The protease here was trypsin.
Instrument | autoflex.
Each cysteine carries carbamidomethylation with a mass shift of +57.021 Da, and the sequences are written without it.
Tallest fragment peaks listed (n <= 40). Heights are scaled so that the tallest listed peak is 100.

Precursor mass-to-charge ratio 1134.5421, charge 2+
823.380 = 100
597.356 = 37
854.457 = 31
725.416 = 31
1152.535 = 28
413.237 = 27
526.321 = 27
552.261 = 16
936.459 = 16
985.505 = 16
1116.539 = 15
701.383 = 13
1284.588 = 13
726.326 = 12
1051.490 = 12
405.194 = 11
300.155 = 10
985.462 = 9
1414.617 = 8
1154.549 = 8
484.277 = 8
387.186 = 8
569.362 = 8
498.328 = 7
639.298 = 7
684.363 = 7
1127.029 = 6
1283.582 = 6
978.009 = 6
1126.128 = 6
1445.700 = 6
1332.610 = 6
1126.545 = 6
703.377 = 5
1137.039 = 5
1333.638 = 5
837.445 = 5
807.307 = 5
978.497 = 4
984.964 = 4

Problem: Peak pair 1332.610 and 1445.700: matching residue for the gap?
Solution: The difference is 113.090, which corresponds to leucine or isoleucine (L/I), residue mass 113.084.

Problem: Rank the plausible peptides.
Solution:
  AVEILAQEMMTDLPSSFEEK: 99%

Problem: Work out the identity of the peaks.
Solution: 300.155 is b3; 387.186 is y3-H2O; 405.194 is y3; 413.237 is b4; 498.328 is a5; 526.321 is b5; 552.261 is y4; 569.362 is a6; 597.356 is b6; 639.298 is y5; 725.416 is b7; 726.326 is y6; 823.380 is y7; 854.457 is b8; 936.459 is y8; 984.964 is y17++; 985.462 is y17++ 13C; 985.505 is b9; 1051.490 is y9; 1116.539 is b10; 1152.535 is y10; 1283.582 is y11; 1332.610 is b12; 1414.617 is y12; 1445.700 is b13

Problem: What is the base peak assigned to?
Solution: Assignment for m/z 823.380: y7, i.e. the last 7 residues (PSSFEEK), charge 1+.